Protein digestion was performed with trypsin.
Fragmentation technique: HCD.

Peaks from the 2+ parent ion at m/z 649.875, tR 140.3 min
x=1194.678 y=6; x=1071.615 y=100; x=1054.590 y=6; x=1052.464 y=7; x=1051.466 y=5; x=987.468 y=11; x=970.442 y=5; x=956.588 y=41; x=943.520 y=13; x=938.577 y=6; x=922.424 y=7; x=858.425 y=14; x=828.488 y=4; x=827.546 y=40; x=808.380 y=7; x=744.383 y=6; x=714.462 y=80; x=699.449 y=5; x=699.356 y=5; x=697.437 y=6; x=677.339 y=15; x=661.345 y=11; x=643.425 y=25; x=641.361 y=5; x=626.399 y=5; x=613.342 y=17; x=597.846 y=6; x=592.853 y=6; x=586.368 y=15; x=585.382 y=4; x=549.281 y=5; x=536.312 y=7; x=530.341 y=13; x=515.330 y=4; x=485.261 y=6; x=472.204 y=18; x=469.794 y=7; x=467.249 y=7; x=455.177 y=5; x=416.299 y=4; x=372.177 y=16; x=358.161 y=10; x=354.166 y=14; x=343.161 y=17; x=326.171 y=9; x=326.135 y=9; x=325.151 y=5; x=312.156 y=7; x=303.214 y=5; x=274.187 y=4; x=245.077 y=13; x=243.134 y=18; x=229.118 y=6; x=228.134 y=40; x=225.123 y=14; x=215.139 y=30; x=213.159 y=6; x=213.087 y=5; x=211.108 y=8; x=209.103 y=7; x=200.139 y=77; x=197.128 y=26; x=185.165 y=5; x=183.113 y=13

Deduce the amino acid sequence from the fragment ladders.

The precursor, m/z 649.875 with charge state 2+, has neutral mass 1297.735 Da.

y ladder (C-terminus first), start = water + proton (19.018):
y2 303.214: +284.196 = a gap (could be K + R, in either order)
y3 416.299: +113.085 = L/I
y4 530.341: +114.042 = N
y5 643.425: +113.084 = L/I
y6 714.462: +71.037 = A
y7 827.546: +113.084 = L/I
y8 956.588: +129.042 = E
y9 1071.615: +115.027 = D
Remaining mass between the last y ion and MH+: 227.13 = a gap (could be A + R, or L/I + N, or Q + V, in either order)

b series, reading in from the N-terminus, initial value a proton (1.007):
b2 228.134: +227.127 = a gap (could be A + R, or L/I + N, or Q + V, in either order)
b3 343.161: +115.027 = D
b4 472.204: +129.043 = E

What the steps support is <gap 227.127>DELALNL<gap 284.196>; they leave the rest open. Leu and Ile weigh the same, so both are written L.

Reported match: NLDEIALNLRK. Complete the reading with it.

227.127: NL, 227.127 by calculation
284.196: RK, 284.196 by calculation
The peptide's calculated mass is 1297.735 Da.

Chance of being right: 99%
Fragment matches:
| m/z | ion |
|---|---|
| 1071.615 | y9 |
| 714.462 | y6 |
| 200.139 | a2 |
| 956.588 | y8 |
| 827.546 | y7 |
| 228.134 | b2 |
| 215.139 | int EI-CO |
| 643.425 | y5 |
| 472.204 | b4 |
| 243.134 | int EI |
| 343.161 | b3 |
| 225.123 | int EI-H2O |
| 530.341 | y4 |
| 245.077 | int DE |
| 358.161 | int LDE |
| 326.135 | b3-NH3 |
| 211.108 | b2-NH3 |
| 536.312 | y9 2+ |
| 469.794 | y8-H2O 2+ |
| 229.118 | int LD |
| 1054.590 | y9-NH3 |
| 697.437 | y6-NH3 |
| 938.577 | y8-H2O |
| 592.853 | y10 2+ |
| 455.177 | b4-NH3 |
| 303.214 | y2 |
| 626.399 | y5-NH3 |
| 325.151 | b3-H2O |
| 641.361 | prec-NH3 2+ |
| 416.299 | y3 |